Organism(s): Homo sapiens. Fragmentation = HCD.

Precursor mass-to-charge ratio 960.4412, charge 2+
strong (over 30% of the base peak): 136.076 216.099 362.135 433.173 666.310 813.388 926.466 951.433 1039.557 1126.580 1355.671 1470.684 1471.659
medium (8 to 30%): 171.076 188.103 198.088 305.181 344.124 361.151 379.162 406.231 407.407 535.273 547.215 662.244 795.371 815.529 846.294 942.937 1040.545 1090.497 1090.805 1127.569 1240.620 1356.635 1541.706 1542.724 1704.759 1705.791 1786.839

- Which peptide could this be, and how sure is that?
  QSYADDNSLLFMETSAK
How sure: 99%

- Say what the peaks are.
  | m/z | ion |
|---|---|
| 136.076 | immonium Y |
| 188.103 | a2 |
| 198.088 | b2-H2O |
| 216.099 | b2 |
| 305.181 | y3 |
| 361.151 | b3-H2O |
| 362.135 | b3-NH3 |
| 379.162 | b3 |
| 406.231 | y4 |
| 433.173 | b4-NH3 |
| 535.273 | y5 |
| 547.215 | b5-H2O |
| 662.244 | b6-H2O |
| 666.310 | y6 |
| 795.371 | y7-H2O |
| 813.388 | y7 |
| 926.466 | y8 |
| 951.433 | p-H2O²⁺ |
| 1039.557 | y9 |
| 1126.580 | y10 |
| 1240.620 | y11 |
| 1355.671 | y12 |
| 1470.684 | y13 |
| 1541.706 | y14 |
| 1704.759 | y15 |

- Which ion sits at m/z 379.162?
  The signal at m/z 379.162 is annotated b3: the first 3 residues (QSY), charge 1+.

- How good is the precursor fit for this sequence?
  That is an error of +3.1 ppm, since the calculated m/z is 960.4382.

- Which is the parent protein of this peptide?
  Ras-related protein Rab-5A (RAB5A, P20339), residues 149 to 165.

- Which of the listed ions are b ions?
  b2 and b3.